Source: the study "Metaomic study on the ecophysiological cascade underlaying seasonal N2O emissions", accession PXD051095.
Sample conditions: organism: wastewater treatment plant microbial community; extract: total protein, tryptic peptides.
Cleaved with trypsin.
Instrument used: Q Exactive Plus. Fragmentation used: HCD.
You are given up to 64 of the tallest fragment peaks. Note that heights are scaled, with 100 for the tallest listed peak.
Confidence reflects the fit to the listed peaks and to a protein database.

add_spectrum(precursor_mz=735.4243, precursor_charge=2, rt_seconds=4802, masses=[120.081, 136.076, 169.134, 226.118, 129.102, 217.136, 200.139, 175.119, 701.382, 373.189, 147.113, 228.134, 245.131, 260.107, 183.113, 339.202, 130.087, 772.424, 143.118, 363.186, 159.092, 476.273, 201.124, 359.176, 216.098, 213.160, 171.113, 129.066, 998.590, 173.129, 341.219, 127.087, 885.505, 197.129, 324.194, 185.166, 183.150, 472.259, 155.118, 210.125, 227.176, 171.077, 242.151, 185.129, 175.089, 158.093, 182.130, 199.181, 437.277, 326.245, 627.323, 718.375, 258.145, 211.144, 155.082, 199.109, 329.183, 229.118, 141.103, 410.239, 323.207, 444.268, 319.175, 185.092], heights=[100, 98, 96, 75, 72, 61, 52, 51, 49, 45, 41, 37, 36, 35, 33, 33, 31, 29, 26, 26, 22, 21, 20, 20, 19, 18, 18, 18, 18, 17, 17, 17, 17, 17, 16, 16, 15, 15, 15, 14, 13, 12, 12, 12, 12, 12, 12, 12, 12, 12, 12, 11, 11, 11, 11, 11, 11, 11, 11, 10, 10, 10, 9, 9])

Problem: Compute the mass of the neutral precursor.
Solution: In daltons, 1468.834, from (m/z − 1.00728) × 2.

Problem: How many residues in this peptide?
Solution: It has 13 residues.

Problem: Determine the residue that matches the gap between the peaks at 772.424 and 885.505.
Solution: The gap is 113.081, which matches leucine or isoleucine (L/I), residue mass 113.084.

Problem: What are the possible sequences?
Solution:
#1 LMQVLLAPQISEK (confidence 99%)

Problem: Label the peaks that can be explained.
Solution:
129.102	y1-H2O
217.136	a2
701.382	y6
373.189	b3
147.113	y1
245.131	b2
339.202	internal-PQI
130.087	y1-NH3
772.424	y7
363.186	y3
476.273	y4
359.176	internal-MQV
998.590	y9
341.219	internal-QVL
885.505	y8
472.259	b4
326.245	internal-VLL
258.145	y2-H2O
329.183	internal-QIS
410.239	internal-LAPQ

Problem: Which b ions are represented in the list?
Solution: b2, b3 and b4.

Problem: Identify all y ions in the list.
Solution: y1, y3, y4, y6, y7, y8 and y9.

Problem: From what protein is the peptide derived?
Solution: Large ribosomal subunit protein uL23 (rplW, A0A5S4EL10, Candidatus Accumulibacter), residues 6 to 18.

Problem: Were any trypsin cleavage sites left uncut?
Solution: There are none.